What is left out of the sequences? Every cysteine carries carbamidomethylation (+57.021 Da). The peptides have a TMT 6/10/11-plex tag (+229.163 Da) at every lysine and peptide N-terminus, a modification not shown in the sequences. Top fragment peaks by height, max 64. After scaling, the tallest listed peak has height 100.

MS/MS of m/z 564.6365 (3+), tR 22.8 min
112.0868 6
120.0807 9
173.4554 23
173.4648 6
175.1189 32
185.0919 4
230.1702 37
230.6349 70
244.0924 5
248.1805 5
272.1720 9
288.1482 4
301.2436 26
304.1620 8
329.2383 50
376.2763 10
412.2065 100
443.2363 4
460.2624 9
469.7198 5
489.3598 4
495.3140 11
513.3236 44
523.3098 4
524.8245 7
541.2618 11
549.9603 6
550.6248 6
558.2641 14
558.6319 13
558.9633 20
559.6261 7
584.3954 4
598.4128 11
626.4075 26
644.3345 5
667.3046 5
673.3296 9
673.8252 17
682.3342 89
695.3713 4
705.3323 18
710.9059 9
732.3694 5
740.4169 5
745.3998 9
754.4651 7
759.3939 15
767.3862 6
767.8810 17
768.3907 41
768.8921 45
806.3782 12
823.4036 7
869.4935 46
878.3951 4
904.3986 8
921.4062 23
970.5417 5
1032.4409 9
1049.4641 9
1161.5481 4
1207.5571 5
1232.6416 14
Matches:
- VPSLQDTFDRER	near certain
Elemental formula: C70[13C]4H119N20[15N]O24; Monoisotopic mass: 1690.8841 Da; Precursor mass error: +2.1 ppm; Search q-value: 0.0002; Species: Homo sapiens; Neutral mass: 1690.888 Da; Residues whose order the peaks leave open: P2-S3
Annotation: 412.2065 y(6) 2+; 682.3342 y(11) 2+; 230.6349 y(3) 2+; 329.2383 b(1); 869.4935 b(6); 513.3236 b(3); 230.1702 tag ion; 175.1189 y(1); 301.2436 a(1); 626.4075 b(4); 921.4062 y(7)-NH3; 558.9633 parent-NH3 3+; 705.3323 y(5)-NH3; 673.8252 y(11)-NH3 2+; 759.3939 b(11) 2+; 1232.6416 b(9); 558.2641 y(4)-NH3; 558.6319 parent-H2O 3+; 806.3782 y(6)-NH3; 541.2618 internal PSLQD; 495.3140 b(3)-H2O; 598.4128 a(4); 1049.4641 y(8)-NH3; 120.0807 imm. F; 460.2624 y(3); 673.3296 y(11)-H2O 2+; 304.1620 y(2); 823.4036 y(6); 754.4651 b(5); 112.0868 imm. R-NH3; 469.7198 y(7) 2+; 244.0924 internal QD; 970.5417 b(7); 288.1482 y(4) 2+; 185.0919 internal PS; 443.2363 y(3)-NH3

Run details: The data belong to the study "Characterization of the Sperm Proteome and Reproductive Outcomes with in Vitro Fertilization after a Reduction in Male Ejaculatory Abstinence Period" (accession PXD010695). Source species: Homo sapiens. Experimental condition: material: sperm from semen; clinical group: normal. Proteins were proteolysed with trypsin. Fragmentation: HCD; instrument: Orbitrap Fusion.